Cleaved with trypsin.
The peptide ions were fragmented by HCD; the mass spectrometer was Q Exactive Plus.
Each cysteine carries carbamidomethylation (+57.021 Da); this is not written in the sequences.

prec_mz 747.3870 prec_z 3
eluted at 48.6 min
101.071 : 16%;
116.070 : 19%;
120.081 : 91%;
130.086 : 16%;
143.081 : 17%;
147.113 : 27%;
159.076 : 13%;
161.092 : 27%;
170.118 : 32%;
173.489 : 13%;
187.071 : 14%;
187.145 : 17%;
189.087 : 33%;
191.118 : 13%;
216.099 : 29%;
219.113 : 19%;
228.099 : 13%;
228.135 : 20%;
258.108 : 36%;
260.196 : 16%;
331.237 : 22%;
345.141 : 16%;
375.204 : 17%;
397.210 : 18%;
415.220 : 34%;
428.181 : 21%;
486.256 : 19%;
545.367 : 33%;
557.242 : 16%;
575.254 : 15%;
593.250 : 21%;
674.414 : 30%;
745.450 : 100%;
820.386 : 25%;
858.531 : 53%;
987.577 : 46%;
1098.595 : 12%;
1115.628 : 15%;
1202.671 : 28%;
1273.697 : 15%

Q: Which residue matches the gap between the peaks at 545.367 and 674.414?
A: With a residue mass of 129.043, glutamate (E) matches the gap of 129.047.

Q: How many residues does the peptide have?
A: Peptide length = 20 residues.

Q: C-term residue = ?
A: K (lysine).

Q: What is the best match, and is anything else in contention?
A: STGEAFVQFASQEIAEK(hib)ALK - 0.90

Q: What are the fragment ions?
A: y1 +K (147.113), y2 +L (260.196), y3 +A (331.237), y4 +K(hib) (545.367), y5 +E (674.414), y6 +A (745.450), y7 +I (858.531), y8 +E (987.577), y9 +Q (1115.628), y10 +S (1202.671), y11 +A (1273.697), b2 +ST (189.087), b6 (593.250), b8 +VQ (820.386), y1-NH3 (130.086), y9-NH3 (1098.595), b3-H2O (228.099), b5-H2O (428.181), b6-H2O (575.254), a2 (161.092), internal-TG (159.076), internal-GE (187.071), internal-AF-CO (191.118), internal-SQ (216.099), internal-AF (219.113), internal-VQ (228.135), internal-QE (258.108), internal-SQE (345.141), internal-FVQ (375.204), internal-AEK(hib)-H2O (397.210), internal-AEK(hib) (415.220), internal-AEK(hib)A (486.256), imm(Q) (101.071), imm(F) (120.081)

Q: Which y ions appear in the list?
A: y1, y2, y3, y4, y5, y6, y7, y8, y9, y10 and y11.

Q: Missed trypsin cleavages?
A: There are none.

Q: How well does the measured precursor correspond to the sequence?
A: Theoretical m/z = 747.3864, thus error = +0.9 ppm.

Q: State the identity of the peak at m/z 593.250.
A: The signal at m/z 593.250 corresponds to b6, namely the first 6 residues (STGEAF), charge 1+.